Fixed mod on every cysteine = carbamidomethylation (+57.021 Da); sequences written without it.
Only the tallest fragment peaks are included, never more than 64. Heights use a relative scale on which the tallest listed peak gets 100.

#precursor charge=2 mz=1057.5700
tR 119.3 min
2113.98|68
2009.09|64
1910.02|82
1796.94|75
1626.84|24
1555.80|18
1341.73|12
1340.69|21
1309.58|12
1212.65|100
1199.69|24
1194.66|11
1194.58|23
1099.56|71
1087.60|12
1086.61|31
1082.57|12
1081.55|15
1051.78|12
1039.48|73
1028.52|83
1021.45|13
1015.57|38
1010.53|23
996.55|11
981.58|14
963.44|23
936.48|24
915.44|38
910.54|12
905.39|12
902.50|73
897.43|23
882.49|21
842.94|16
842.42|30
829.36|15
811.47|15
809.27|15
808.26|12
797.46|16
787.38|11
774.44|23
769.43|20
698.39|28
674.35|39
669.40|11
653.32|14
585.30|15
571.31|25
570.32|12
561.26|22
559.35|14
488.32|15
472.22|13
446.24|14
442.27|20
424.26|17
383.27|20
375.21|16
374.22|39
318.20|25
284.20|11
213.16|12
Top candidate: GVITAEDTQLAIQSGAAGIIVS
Probability correct: 99%
Formula: C91H156N24O33 | Mass error: -0.6 ppm | Backbone bonds with an ion: 13 of 21 | Observed mass: 2113.125 Da | Termini: one end was not made by the enzyme | Order not fixed by the main ion series: G1-A5, D7-T8, S14-A16, G18-I19
Annotated peaks:
2113.98|68 [n/a]
2009.09|64 [b21]
1910.02|82 [b20]
1796.94|75 [b19]
1626.84|24 [b17]
1555.80|18 [b16]
1341.73|12 [n/a]
1340.69|21 [n/a]
1309.58|12 [n/a]
1212.65|100 [b12]
1199.69|24 [y13]
1194.66|11 [n/a]
1194.58|23 [n/a]
1099.56|71 [b11]
1087.60|12 [n/a]
1086.61|31 [y12]
1082.57|12 [n/a]
1081.55|15 [b11-H2O]
1051.78|12 [n/a]
1039.48|73 [n/a]
1028.52|83 [b10]
1021.45|13 [n/a]
1015.57|38 [y11]
1010.53|23 [n/a]
996.55|11 [n/a]
981.58|14 [n/a]
963.44|23 [n/a]
936.48|24 [n/a]
915.44|38 [b9]
910.54|12 [n/a]
905.39|12 [n/a]
902.50|73 [y10]
897.43|23 [b9-H2O]
882.49|21 [n/a]
842.94|16 [n/a]
842.42|30 [n/a]
829.36|15 [n/a]
811.47|15 [n/a]
809.27|15 [n/a]
808.26|12 [n/a]
797.46|16 [n/a]
787.38|11 [b8]
774.44|23 [y9]
769.43|20 [n/a]
698.39|28 [n/a]
674.35|39 [n/a]
669.40|11 [y8-H2O]
653.32|14 [n/a]
585.30|15 [n/a]
571.31|25 [b6]
570.32|12 [n/a]
561.26|22 [n/a]
559.35|14 [y6]
488.32|15 [n/a]
472.22|13 [n/a]
446.24|14 [n/a]
442.27|20 [b5]
424.26|17 [b5-H2O]
383.27|20 [int GIIV]
375.21|16 [n/a]
374.22|39 [n/a]
318.20|25 [y3]
284.20|11 [int GII]
213.16|12 [int VI]

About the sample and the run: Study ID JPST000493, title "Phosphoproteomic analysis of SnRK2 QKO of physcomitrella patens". The study looks for phosphoproteins that act downstream of SnRK2 protein kinases in abscisic acid (ABA) signalling in the moss Physcomitrella patens. Phosphoproteomes of a SnRK2 quadruple knockout mutant were measured by label-free LC-MS/MS, presumably alongside wild type. Conditions of this sample: organism: Physcomitrella patens. Protein cleavage by trypsin. Instrument used: TripleTOF 5600.